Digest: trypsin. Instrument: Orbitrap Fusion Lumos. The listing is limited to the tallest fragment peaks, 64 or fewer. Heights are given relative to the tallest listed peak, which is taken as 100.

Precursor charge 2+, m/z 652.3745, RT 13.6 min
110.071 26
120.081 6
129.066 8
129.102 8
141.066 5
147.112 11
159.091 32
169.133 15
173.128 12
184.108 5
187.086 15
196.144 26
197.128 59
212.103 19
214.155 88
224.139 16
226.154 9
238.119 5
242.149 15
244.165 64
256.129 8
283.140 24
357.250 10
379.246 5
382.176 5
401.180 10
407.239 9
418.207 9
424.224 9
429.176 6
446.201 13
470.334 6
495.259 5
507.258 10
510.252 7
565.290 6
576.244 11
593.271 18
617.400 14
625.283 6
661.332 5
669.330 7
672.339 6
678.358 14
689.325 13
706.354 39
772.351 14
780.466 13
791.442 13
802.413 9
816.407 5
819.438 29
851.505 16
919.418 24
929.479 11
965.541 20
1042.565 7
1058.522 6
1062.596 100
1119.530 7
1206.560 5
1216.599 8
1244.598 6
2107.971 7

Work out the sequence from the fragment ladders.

The 2+ precursor at m/z 652.3745 corresponds to a neutral mass of 1302.734 Da.

Take water plus a proton (19.018) as the start and read the y series from the C-terminus:
y1 147.112: +128.094 = K
y2 244.165: +97.053 = P
y3 357.250: +113.085 = L/I
y4 470.334: +113.084 = L/I
y5 617.400: +147.066 = F
y6 780.466: +163.066 = Y
y7 851.505: +71.039 = A
y8 965.541: +114.036 = N
y9 1062.596: +97.055 = P
Subtract the last y ion from the whole peptide (MH+): 241.15 = a gap (could be L/I + Q, in either order)

That gives <gap 241.15>PNAYFLLPK; these steps do not settle the rest. Mass does not tell L from I, so L stands for either.

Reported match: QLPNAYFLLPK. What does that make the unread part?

241.15: QL, 241.143 by calculation
Calculated mass 1302.734 Da; observed 1302.734 Da.

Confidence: very high
Annotation: imm F (120.081); y1-H2O+ (129.102); y1+ (147.112); internal PN-CO (184.108); internal PN (212.103); a2+ (214.155); b2-H2O+ (224.139); y2-H2O+ (226.154); b2+ (242.149); y2+ (244.165); internal PNA (283.140); y3+ (357.250); internal AYF (382.176); internal YFL (424.224); internal PNAY (446.201); y4+ (470.334); internal AYFL (495.259); b5-NH3+ (507.258); internal PNAYF (593.271); y5+ (617.400); b6-H2O+ (669.330); internal PNAYFL (706.354); y6+ (780.466); b7-H2O+ (816.407); y7+ (851.505); b8-H2O+ (929.479); y8+ (965.541); b9-H2O+ (1042.565); y9+ (1062.596)